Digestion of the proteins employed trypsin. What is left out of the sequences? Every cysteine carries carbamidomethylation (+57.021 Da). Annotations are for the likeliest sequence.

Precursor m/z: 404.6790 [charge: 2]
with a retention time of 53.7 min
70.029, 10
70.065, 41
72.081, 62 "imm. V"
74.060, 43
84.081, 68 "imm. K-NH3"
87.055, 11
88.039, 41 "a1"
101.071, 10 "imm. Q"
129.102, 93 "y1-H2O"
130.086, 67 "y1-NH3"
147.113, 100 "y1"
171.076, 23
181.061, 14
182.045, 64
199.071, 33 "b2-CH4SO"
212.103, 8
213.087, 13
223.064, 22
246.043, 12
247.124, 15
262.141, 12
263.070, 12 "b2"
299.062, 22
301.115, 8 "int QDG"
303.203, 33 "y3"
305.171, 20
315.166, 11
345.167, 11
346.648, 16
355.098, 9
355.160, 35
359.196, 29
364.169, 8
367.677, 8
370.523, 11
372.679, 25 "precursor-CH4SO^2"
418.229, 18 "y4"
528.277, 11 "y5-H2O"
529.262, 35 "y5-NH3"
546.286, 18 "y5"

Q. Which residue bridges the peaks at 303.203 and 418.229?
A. The gap comes to 115.026. The residue that fits is aspartate (D), residue mass 115.027.

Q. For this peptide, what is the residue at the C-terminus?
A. Lysine (K).

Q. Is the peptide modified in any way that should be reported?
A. Yes, this peptide carries oxidation on M2.

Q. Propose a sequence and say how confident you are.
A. DM(ox)QDGVK, probability 99%

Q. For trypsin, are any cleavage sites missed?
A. No.